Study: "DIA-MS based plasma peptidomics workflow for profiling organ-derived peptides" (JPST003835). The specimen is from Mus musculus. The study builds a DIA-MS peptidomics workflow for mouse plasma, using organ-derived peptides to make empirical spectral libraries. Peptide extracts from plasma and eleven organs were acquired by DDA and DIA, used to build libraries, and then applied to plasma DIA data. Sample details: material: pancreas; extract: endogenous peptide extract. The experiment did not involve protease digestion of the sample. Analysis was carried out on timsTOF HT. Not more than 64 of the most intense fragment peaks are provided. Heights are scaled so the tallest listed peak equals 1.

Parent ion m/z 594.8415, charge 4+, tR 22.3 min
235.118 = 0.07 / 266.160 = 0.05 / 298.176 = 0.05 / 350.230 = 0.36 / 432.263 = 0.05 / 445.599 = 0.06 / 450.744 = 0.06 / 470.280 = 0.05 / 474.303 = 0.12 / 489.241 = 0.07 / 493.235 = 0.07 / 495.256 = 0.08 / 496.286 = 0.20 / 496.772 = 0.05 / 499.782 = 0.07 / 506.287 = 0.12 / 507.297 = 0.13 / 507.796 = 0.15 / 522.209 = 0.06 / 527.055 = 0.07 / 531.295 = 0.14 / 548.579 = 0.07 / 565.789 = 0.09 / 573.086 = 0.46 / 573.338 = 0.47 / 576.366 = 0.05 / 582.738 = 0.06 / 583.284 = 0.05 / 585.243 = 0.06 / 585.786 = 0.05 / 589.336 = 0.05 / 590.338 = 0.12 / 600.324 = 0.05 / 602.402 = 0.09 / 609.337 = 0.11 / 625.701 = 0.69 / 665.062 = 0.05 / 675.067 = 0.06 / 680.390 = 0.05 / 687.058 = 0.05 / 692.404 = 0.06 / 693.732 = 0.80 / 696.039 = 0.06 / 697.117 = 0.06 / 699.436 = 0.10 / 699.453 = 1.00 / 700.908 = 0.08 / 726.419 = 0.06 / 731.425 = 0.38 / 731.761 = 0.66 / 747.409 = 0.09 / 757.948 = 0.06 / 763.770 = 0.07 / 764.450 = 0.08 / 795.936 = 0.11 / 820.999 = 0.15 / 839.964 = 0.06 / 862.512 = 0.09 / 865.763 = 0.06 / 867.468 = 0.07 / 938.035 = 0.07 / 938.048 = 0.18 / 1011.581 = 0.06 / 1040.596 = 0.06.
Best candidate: SPIGFPHKRPHFLYPKSRLV
Reliability: high, 99%
Molecular formula: C114H174N32O24
Mass error: -0.4 ppm
Matched intensity: 63%
Cleavages seen: 10 of 19
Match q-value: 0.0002
Neutral mass: 2375.337 Da
Order not fixed by the main ion series: P6-H7, K8-L13, S17-V20
What each peak is:
235.118  internal PH
266.160  internal HK
298.176  b3
350.230  y6++
474.303  y4
573.086  y19++++
573.338  y19++++ isotope
590.338  parent-H2O++++
602.402  y5
625.701  y15+++
693.732  y17+++
699.453  y6
731.425  y18+++
731.761  y18+++ isotope
763.770  y19+++
820.999  y13++
862.512  y7
938.048  y15++
1011.581  y16++